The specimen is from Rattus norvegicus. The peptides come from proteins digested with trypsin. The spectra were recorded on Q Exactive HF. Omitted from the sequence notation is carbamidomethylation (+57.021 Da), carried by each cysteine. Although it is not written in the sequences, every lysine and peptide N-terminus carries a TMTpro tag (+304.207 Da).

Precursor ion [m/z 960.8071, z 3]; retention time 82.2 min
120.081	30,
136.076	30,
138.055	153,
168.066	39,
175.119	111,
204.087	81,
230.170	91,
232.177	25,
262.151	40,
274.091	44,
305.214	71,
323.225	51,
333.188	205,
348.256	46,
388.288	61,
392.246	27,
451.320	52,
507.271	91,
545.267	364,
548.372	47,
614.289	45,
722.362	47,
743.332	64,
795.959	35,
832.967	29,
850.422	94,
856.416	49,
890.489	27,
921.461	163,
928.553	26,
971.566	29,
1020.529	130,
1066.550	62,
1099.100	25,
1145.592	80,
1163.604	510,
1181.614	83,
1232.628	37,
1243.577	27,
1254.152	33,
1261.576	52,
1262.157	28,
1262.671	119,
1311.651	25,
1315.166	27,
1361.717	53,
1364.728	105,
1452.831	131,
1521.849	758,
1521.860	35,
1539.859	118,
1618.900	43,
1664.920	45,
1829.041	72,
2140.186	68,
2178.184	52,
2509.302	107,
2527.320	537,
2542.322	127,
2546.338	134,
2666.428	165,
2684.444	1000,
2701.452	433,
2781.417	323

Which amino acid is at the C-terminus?
The residue is arginine (R).

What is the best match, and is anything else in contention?
SDSQQAVKS(+79.97)PPLLES(+79.97)PDASR, almost certain

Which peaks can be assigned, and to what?
1521.85 is b9-H3PO4 | 1163.60 is y11-H3PO4 | 545.27 is y5 | 333.19 is y3 | 921.46 is b6 | 1452.83 is b8 | 1020.53 is b7 | 175.12 is y1 | 850.42 is b5 | 507.27 is b2 | 1829.04 is b12-H3PO4 | 305.21 is intact tag | 743.33 is y7-H3PO4 | 1066.55 is y10-H3PO4 | 1261.58 is y11 | 856.42 is y8-H3PO4 | 722.36 is b4 | 614.29 is y6-H3PO4 | 1618.90 is b10-H3PO4 | 262.15 is y2 | 971.57 is b13-H3PO4++ | 392.25 is b1 | 1243.58 is y11-H2O

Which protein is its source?
Sorting nexin-17 (Snx17, Q6AYS6), residues 407 to 426.